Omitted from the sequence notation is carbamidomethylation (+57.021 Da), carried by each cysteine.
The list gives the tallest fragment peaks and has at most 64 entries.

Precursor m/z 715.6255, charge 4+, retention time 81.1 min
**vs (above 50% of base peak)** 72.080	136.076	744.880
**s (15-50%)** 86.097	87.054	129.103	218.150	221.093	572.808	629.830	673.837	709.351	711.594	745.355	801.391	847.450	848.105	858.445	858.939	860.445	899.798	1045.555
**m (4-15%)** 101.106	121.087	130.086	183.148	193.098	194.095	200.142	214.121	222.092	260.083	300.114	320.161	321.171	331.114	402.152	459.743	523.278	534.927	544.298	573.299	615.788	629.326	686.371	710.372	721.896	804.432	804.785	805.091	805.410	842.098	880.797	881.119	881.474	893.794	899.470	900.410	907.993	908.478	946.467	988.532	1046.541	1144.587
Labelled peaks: y2+ = 218.15 | y8+ = 860.45 | y9+ = 988.53 | y10++ = 544.30 | y13++ = 673.84 | y14++ = 709.35 | y15++ = 744.88 | y17++ = 858.45 | y18++ = 907.99 | y23+++ = 804.43 | y24+++ = 847.45 | y26+++ = 899.47 | b2+ = 221.09 | b3+ = 320.16 | b8+ = 946.47 | b9+ = 1045.56 | b9++ = 523.28 | b10++ = 572.81 | b11++ = 629.83 | b12++ = 686.37 | b13++ = 721.90 | y1-H2O+ = 129.10 | y1-NH3+ = 130.09 | a2+ = 193.10 | immonium V = 72.08 | immonium L/I = 86.10 | immonium K = 101.11 | immonium Y = 136.08 | y17++ isotope = 858.94
Candidate: YGVEMRPLVVNLAASGDVKPSDITEAK
Estimated probability: 0.99
Protein: Adhesin (znuA, I3R775) | Observed mass: 2858.473 Da | Order not shown by the fragments: M5-L8, S15-D17, P20-E25, A26-K27

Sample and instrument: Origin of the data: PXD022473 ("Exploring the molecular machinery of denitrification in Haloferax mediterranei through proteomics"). The specimen is from Haloferax mediterranei ATCC 33500. Recorded for this sample: strain: R-4 (ATCC 33500); material: membrane fraction (detergent micelles); genotype: wild type; treatment: anaerobic with 50 mM nitrate (denitrifying); time: 6 days anaerobic incubation; medium: 20% salt water with 0.5% yeast extract; extract: Triton X-100 solubilised membrane proteins; method: reversed-phase peptide LC, positive ESI QTOF, Auto MS/MS. enzyme=trypsin. Fragmented using CID.